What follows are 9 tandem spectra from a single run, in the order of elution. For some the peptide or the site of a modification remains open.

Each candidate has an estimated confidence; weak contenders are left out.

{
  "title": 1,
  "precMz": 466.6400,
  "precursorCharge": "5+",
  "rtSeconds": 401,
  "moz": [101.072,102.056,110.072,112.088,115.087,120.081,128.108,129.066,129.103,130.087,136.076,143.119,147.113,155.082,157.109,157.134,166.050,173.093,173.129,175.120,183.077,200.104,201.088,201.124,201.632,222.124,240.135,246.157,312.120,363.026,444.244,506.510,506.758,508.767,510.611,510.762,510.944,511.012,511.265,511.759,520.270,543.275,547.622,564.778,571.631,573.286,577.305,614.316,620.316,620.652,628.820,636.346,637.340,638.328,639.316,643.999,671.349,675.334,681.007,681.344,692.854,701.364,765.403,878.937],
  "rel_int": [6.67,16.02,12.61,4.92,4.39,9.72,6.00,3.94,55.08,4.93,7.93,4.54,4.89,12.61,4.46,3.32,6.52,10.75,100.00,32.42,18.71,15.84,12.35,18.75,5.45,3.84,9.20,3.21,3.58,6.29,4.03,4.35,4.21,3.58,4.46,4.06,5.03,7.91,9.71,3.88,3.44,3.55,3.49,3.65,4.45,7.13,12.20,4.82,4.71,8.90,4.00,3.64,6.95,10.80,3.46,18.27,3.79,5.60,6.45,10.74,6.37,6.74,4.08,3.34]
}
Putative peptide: SLAQAEAEKQKEEAEREARR, 90%
Peaks accounted for:
101.07	imm Q
102.06	imm E
112.09	imm R-NH3
157.11	y1-H2O
173.09	int AE-CO
173.13	a2
175.12	y1
183.08	int AE-H2O
200.10	int AQ
201.09	int AE
201.12	b2
201.63	y3²⁺
444.24	y7²⁺
508.77	y8²⁺
510.61	y12³⁺
510.94	y12³⁺+i
564.78	y9-NH3²⁺
573.29	y9²⁺
577.31	y14³⁺
620.32	y15³⁺
620.65	y15³⁺+i
628.82	y10-NH3²⁺
637.34	y10²⁺
644.00	y16³⁺
692.85	y11-NH3²⁺
701.36	y11²⁺

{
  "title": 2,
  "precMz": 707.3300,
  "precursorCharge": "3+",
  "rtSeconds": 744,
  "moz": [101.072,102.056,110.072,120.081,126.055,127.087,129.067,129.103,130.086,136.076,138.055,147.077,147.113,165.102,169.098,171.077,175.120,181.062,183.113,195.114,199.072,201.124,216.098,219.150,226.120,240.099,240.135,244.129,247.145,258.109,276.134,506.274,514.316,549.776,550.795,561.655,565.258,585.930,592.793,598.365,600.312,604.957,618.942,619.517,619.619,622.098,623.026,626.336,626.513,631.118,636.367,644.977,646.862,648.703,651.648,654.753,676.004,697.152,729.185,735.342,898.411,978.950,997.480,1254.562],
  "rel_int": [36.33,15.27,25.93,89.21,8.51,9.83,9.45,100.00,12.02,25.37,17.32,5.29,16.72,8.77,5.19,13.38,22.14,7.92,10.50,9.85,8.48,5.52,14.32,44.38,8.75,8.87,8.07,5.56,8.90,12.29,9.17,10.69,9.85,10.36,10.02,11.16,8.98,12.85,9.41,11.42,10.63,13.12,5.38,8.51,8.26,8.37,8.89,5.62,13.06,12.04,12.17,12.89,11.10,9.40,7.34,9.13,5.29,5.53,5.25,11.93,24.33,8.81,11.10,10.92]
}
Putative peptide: VFQSSTSQEQVYNDC(cam)AKK with an M+1 precursor, 90%
Peaks accounted for:
101.07	imm Q
102.06	imm E
120.08	imm F
129.10	y1-H2O
130.09	y1-NH3
136.08	imm Y
147.11	y1
219.15	a2
247.15	b2
506.27	y4
735.34	y6
898.41	y7
997.48	y8
1254.56	y10

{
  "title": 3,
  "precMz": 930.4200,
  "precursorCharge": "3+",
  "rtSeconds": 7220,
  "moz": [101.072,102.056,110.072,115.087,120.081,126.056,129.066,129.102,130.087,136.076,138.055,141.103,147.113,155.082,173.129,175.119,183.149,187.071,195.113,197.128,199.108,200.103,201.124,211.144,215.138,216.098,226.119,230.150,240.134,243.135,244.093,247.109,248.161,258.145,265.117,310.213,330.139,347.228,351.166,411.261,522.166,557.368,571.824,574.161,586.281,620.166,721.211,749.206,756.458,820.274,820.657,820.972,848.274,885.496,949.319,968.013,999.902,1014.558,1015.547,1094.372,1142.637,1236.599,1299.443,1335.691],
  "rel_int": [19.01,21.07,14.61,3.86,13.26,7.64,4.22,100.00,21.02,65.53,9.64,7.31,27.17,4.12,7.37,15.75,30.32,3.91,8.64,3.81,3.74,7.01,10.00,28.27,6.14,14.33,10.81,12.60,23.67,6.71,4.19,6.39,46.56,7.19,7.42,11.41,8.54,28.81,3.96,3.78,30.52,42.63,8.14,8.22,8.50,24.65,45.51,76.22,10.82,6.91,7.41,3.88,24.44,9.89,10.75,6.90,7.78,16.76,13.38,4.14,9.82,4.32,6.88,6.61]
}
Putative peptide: (ac)-C(cam)DYMDEVTYGELEKEEAQPIVTK, 90%
Peaks accounted for:
101.07	imm Q
102.06	imm E
129.10	y1-H2O
130.09	y1-NH3
136.08	imm Y
147.11	y1
230.15	y2-H2O
248.16	y2
310.21	int PIV
347.23	y3
411.26	int PIVT
557.37	y5
571.82	y10²⁺
756.46	y7
885.50	y8
1014.56	y9
1142.64	y10
1236.60	y21²⁺

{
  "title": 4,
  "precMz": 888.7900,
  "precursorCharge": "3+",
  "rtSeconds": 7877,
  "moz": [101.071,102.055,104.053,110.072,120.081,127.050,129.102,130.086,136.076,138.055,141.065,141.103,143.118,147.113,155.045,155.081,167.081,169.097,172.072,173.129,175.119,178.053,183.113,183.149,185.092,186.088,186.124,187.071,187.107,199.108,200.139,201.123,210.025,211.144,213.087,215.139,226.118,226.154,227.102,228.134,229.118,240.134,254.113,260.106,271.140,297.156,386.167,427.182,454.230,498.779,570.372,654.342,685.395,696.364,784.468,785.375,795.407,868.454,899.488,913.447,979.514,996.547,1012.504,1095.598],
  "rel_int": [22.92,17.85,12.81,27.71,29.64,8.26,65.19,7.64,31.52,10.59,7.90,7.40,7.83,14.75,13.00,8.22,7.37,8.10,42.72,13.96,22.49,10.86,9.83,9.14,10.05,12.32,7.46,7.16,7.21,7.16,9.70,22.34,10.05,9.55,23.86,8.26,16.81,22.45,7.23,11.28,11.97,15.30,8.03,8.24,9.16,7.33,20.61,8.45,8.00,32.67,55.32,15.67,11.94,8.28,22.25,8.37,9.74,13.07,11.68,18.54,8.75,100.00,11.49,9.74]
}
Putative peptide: GNVDISAPKIEGEMQVPDVDIRGPK, 90%
Peaks accounted for:
101.07	imm Q
102.06	imm E
104.05	imm M
129.10	y1-H2O
130.09	y1-NH3
147.11	y1
155.05	b2-NH3
172.07	b2
226.15	y2-H2O
254.11	b3-NH3
271.14	b3
386.17	b4
427.18	int PDVD
498.78	y9²⁺
570.37	y5
654.34	int PKIEGE
685.40	y6
696.36	int PDVDIR
784.47	y7
785.38	b15²⁺
899.49	y8
979.51	y9-NH3
996.55	y9

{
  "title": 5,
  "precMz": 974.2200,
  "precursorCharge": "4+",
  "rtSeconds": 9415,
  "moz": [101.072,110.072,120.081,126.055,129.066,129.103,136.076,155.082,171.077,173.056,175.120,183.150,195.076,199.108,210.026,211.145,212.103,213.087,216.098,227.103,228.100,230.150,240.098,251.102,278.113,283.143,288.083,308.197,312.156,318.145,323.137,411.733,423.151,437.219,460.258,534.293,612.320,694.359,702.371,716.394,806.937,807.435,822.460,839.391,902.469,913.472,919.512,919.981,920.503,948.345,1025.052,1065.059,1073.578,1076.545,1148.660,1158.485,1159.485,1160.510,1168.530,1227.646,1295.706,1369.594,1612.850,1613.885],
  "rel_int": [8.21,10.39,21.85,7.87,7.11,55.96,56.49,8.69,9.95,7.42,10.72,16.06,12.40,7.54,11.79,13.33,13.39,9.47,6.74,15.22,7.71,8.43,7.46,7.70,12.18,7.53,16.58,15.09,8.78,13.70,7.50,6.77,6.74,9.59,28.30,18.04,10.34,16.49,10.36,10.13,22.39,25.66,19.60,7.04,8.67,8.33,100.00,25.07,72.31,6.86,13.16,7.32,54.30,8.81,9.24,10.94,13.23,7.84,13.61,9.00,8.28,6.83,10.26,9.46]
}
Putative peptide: GDDYFNYNVQQTSTNPPLPEPGYFTKPPIAAHASR with an M+1 precursor, 75%
Peaks accounted for:
101.07	imm Q
110.07	imm H
120.08	imm F
136.08	imm Y
155.08	int PG
173.06	b2
175.12	y1
183.15	int PL-CO
199.11	int PE-CO
211.15	int PL
212.10	int NP
216.10	int TN
227.10	int PE
230.15	int TK
278.11	int NY
288.08	b3
308.20	int PPL
318.15	int PGY
411.73	y8²⁺
460.26	y9²⁺
534.29	int PPLPE
612.32	y6
694.36	int PGYFTK
806.94	y15²⁺
807.44	y15²⁺+i
822.46	y8
919.51	y9
919.98	y17²⁺
1025.05	y19²⁺
1065.06	y20-NH3²⁺
1073.58	y20²⁺
1148.66	y11
1295.71	y12
1612.85	y15

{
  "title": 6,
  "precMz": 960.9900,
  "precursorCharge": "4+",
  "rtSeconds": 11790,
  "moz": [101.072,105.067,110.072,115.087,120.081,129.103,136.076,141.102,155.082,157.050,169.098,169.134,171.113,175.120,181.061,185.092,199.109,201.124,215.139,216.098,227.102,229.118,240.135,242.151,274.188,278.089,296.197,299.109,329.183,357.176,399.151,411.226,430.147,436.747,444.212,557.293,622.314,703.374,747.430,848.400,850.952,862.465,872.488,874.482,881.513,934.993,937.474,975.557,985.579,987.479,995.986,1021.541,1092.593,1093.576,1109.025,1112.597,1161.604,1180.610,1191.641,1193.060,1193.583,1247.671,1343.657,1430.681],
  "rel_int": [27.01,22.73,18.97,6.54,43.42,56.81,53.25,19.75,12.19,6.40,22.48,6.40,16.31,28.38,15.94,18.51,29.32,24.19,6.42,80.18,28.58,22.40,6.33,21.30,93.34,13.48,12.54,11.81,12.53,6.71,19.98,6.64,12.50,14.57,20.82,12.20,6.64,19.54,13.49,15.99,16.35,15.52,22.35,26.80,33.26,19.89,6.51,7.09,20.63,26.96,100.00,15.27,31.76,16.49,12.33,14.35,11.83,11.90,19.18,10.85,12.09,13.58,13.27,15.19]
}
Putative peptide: SQLDILSLLKQESPAPEPPTQHSYTYNVSNLDVR with an M+1 precursor, 70% / SQLDILSLLKQ(deam)ESPAPEPPTQHSYTYNVSNLDVR, 20%
The 1 Da shift has two readings: isotope or deamidation.
Peaks accounted for under the best match:
101.07	imm Q
110.07	imm H
136.08	imm Y
175.12	y1
216.10	b2
274.19	y2
329.18	b3
357.18	int QLD
444.21	b4
557.29	b5
703.37	y6
848.40	y14²⁺
987.48	y17-NH3²⁺
995.99	y17²⁺
1109.03	y19²⁺
1180.61	y10
1193.06	y21²⁺
1343.66	y11
1430.68	y12

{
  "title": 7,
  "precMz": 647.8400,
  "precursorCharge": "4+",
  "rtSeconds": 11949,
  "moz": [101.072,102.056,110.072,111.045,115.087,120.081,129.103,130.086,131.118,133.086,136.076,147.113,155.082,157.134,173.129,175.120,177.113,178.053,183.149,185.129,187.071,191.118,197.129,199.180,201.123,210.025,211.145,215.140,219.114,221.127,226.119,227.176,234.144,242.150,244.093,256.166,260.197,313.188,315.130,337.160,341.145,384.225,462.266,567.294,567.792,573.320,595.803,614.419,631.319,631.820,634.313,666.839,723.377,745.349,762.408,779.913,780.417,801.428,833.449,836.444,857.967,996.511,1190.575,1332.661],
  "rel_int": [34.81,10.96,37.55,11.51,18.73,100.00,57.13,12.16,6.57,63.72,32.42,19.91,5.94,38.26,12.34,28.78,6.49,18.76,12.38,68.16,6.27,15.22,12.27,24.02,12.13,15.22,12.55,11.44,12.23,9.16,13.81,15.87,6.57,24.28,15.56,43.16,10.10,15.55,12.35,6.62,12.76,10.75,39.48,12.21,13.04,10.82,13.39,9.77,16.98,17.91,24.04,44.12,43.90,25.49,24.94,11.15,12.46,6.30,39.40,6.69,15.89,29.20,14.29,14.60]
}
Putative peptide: IAALQ(deam)AFADQLIAAGHYAKGDISSR, 50% / IAALQAFADQ(deam)LIAAGHYAKGDISSR, 35% / IAALQAFADQLIAAGHYAKGDISSR with an M+1 precursor, 10%
Peaks accounted for under the best match:
101.07	imm Q
110.07	imm H
120.08	imm F
136.08	imm Y
157.13	a2
173.13	int IS-CO
175.12	y1
185.13	b2
187.07	int AD
191.12	int AF-CO
199.18	int LI-CO
201.12	int IS
219.11	int AF
227.18	int LI
242.15	int QL
244.09	int DQ
256.17	b3
313.19	int IAAG
315.13	int ADQ
337.16	int AAGH
462.27	y4
567.29	y10²⁺
567.79	y10²⁺+i
595.80	y11²⁺
631.32	y12²⁺
631.82	y12²⁺+i
634.31	y6
666.84	y13²⁺
723.38	y14²⁺
762.41	y7
779.91	y15²⁺
780.42	y15²⁺+i
833.45	y8
996.51	y9
1190.58	y11
1332.66	y13

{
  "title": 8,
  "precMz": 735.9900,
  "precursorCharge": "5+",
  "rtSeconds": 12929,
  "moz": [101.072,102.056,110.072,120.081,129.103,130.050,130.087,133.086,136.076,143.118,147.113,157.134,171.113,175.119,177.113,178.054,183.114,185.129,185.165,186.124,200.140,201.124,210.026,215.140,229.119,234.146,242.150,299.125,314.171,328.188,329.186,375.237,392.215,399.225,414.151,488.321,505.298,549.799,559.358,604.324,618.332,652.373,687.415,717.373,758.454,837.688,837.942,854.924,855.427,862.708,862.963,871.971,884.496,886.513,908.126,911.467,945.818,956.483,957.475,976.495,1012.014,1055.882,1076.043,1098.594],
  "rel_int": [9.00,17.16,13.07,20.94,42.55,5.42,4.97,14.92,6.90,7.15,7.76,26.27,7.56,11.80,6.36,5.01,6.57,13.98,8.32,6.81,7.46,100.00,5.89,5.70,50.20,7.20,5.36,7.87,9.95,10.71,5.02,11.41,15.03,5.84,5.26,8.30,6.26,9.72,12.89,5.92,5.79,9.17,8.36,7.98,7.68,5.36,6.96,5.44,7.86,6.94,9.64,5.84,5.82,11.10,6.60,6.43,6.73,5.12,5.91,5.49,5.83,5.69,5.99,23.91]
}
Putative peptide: DLVAIEAKLSDLQKEAEKLESEHPDQAQAILSR with an M+1 precursor, 85%
Peaks accounted for:
101.07	imm Q
102.06	imm E
110.07	imm H
143.12	int VA-CO
157.13	int AI-CO
171.11	int VA
175.12	y1
185.13	int AI
200.14	int AK
201.12	a2
229.12	b2
242.15	int LQ
314.17	int AIE
328.19	b3
375.24	y3
399.23	b4
488.32	y4
549.80	y10²⁺
559.36	y5
618.33	y11²⁺
687.42	y6
758.45	y7
886.51	y8
908.13	y24³⁺
911.47	y16²⁺
945.82	y25³⁺
1076.04	y19²⁺
1098.59	y10

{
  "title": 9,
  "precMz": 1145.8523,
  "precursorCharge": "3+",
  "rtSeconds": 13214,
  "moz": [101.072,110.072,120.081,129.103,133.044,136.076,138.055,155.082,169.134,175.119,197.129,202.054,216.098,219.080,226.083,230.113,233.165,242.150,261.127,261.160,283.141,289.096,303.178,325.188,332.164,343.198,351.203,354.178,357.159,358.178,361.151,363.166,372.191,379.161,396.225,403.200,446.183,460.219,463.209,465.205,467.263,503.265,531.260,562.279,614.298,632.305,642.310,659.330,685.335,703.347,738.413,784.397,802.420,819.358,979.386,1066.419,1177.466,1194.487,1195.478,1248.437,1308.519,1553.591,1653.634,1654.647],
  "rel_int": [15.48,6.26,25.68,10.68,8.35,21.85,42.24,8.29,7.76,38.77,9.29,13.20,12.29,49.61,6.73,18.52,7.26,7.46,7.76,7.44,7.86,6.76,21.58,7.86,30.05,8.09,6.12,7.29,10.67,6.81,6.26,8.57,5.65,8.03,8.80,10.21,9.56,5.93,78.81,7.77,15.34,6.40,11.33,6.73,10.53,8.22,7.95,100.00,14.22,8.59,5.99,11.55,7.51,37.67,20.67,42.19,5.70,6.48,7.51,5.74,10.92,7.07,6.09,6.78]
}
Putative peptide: AM(ox)LAGATAVYSQFITQLTDENQSC(cam)C(cam)PVC(cam)QR, 99%
Peaks accounted for:
101.07	imm Q
120.08	imm F
133.04	imm C(cam)
136.08	imm Y
155.08	b2-CH4SO
169.13	int PV-CO
175.12	y1
197.13	int PV
216.10	int SQ
219.08	b2
230.11	int TQ
233.17	int FI-CO
242.15	int QL
261.13	int M(ox)L
261.16	int FI
289.10	int C(cam)Q
303.18	y2
325.19	int ITQ-H2O
332.16	b3
343.20	int ITQ
357.16	int C(cam)PV
361.15	int YSQ-H2O
363.17	int SQF
379.16	int YSQ
396.23	b5-CH4SO
403.20	b4
446.18	y3-NH3
460.22	b5
463.21	y3
467.26	b6-CH4SO
503.27	a6
531.26	b6
562.28	y4
614.30	b7-H2O
632.31	b7
642.31	y5-NH3
659.33	y5
685.34	b8-H2O
703.35	b8
738.41	b9-CH4SO
784.40	b9-H2O
802.42	b9
819.36	y6
979.39	y7
1066.42	y8
1177.47	y9-NH3
1194.49	y9
1308.52	y10
1653.63	y13
1654.65	y13+i

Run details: The sample was sourced from Homo sapiens. Cleaved with trypsin. The technique used to fragment the peptides was HCD.